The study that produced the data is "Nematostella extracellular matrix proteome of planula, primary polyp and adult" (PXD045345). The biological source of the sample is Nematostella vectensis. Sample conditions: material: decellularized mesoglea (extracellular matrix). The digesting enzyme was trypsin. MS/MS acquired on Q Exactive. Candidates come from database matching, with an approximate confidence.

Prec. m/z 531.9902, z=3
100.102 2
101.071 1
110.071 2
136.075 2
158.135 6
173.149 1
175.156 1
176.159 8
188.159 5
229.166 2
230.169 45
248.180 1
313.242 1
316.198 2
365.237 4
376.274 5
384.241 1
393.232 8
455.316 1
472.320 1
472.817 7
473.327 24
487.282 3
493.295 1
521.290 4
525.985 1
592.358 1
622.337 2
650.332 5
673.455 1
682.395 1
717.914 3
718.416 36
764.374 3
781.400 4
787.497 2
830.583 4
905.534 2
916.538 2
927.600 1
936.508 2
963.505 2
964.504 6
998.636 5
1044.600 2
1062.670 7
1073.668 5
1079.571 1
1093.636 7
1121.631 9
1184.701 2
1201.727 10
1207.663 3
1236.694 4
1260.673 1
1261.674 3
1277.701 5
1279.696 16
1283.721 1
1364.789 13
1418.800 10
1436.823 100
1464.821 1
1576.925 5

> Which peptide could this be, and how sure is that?
[+229.1629]-YQENK[+229.1629]PK[+229.1629], 99%

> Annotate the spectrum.
- 101.071: imm Q
- 136.075: imm Y
- 230.169: whole tag
- 365.237: a1
- 376.274: y1
- 393.232: b1
- 455.316: y2-18
- 472.817: y4^2+
- 473.327: y2
- 493.295: a2
- 521.290: b2
- 525.985: precursor-18^3+
- 592.358: y6-18^2+
- 622.337: a3
- 650.332: b3
- 764.374: b4
- 830.583: y3
- 927.600: y4-17
- 1073.668: y5
- 1093.636: a5
- 1121.631: b5
- 1184.701: y6-17
- 1201.727: y6

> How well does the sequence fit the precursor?
Calculation gives m/z 531.9904, hence an error of -0.4 ppm.